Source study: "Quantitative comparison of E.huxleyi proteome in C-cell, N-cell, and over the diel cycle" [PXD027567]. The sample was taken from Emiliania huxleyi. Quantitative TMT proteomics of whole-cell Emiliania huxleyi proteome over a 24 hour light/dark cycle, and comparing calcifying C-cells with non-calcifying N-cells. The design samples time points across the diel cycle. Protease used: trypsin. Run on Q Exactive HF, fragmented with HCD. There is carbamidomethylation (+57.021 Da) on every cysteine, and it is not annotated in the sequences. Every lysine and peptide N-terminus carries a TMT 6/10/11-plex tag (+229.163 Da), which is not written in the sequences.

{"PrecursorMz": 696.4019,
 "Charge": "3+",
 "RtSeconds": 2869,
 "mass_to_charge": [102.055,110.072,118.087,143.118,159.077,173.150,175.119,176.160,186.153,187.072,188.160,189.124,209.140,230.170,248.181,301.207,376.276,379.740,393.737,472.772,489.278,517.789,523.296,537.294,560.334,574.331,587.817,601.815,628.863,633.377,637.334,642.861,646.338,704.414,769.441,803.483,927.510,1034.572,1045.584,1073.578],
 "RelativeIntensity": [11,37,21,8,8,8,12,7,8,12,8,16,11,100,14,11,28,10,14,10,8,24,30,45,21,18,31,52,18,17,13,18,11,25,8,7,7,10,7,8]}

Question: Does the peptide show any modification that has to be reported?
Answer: No, none to report.

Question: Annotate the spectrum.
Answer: 376.276 y1 +K | 633.377 y4 +GAE | 704.414 y5 +A | 803.483 y6 +V | 489.278 b4(2+) | 1034.572 b5 +G | 517.789 b5(2+) | 574.331 b6(2+) +I | 642.861 b7(2+) +H | 102.055 E immonium | 110.072 H immonium | 230.170 whole tag

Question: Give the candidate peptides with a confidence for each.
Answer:
* KTECGIHVAGAEK (confidence 99%)

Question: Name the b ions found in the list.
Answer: b4, b5, b6 and b7.

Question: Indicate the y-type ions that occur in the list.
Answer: y1, y4, y5 and y6.

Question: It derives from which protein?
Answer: 3'-phosphoadenosine 5'-phosphosulfate reductase (PAPR, R1F9I6), residues 312 to 324; it is shared, with other genes numbering 1.

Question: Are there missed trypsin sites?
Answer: 1 missed, following K1.